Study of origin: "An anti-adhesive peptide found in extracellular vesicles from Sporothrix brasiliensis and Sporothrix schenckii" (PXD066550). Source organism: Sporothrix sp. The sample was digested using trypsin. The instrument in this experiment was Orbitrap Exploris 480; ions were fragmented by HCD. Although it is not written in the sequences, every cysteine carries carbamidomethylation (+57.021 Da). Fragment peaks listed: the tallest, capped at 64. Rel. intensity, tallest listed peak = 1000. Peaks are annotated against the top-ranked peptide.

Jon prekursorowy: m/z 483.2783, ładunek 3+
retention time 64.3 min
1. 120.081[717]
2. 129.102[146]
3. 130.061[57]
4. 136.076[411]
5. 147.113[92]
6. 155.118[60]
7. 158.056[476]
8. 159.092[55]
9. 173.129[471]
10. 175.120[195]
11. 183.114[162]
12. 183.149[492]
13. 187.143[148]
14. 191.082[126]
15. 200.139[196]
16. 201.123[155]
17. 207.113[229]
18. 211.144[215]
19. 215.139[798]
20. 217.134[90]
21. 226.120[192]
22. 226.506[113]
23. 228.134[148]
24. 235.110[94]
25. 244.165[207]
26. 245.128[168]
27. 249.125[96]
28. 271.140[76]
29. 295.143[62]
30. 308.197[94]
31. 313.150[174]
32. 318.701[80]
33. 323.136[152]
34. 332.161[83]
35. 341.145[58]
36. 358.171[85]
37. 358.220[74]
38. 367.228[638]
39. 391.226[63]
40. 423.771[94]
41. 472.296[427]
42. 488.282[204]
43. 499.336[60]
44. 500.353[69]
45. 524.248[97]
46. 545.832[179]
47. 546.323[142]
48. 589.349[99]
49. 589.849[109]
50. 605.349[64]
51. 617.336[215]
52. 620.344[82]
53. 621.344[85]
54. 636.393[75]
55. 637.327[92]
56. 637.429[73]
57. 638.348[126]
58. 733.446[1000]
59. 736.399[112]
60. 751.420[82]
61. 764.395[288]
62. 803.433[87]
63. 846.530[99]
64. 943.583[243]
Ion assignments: 147.11 is y1+, 244.17 is y2+, 499.34 is y4+, 636.39 is y5+, 318.70 is y5++, 733.45 is y6+, 367.23 is y6++, 846.53 is y7+, 423.77 is y7++, 943.58 is y8+, 472.30 is y8++, 545.83 is y9++, 589.35 is y10++, 158.06 is b1+, 271.14 is b2+, 358.17 is b3+, 129.10 is y1-H2O+, 341.15 is b3-NH3+, 130.06 is a1+, 308.20 is internal-PLP, 332.16 is internal-SFP, 120.08 is imm F, 589.85 is y10++ M+1
Hits:
- [Carbamyl]-NLSFPLPHRVPK, probability 85%
PTMs: carbamylation on the N-terminus
Calculated monoisotopic mass: 1446.8096 Da
Error: +2.4 ppm
Backbone bonds with an ion: 10 of 11
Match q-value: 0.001
Measured neutral mass: 1446.813 Da
Order not shown by the fragments: R9-V10